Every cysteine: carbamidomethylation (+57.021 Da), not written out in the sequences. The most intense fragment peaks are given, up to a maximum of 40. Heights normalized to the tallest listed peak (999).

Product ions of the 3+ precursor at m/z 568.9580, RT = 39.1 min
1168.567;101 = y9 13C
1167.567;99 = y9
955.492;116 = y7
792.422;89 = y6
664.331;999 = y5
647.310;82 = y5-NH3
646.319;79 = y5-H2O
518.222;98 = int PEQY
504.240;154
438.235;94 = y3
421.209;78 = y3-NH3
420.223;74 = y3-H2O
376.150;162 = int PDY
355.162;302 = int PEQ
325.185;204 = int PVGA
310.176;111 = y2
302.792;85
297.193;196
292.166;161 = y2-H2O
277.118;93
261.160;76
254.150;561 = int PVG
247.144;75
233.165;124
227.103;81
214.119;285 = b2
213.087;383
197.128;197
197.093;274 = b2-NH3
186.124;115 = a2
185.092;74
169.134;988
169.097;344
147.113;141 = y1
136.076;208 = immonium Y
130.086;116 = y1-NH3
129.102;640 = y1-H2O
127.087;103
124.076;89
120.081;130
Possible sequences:
1) VNPVGAPDYKPEQYK	almost certain, 99%
Elemental formula: C78H117N19O24 | Calculated monoisotopic mass: 1703.8519 Da | Bond coverage: 8 of 14 | Source protein: Trigger factor (tig, B4EU52) | Location: 84-98 | Organism: Proteus mirabilis

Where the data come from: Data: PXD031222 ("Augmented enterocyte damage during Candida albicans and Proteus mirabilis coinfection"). Organisms in this study: Candida albicans and Proteus mirabilis HI4320. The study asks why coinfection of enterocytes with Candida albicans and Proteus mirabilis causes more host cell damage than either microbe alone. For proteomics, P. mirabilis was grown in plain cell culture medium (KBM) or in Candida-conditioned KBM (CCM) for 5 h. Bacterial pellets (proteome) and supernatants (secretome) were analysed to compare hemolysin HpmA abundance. The sample: strain: HI4320; medium: KBM cell culture medium; treatment: none (unconditioned medium); time: 5 h. For digestion, trypsin was used. The instrument in this experiment was Q Exactive HF.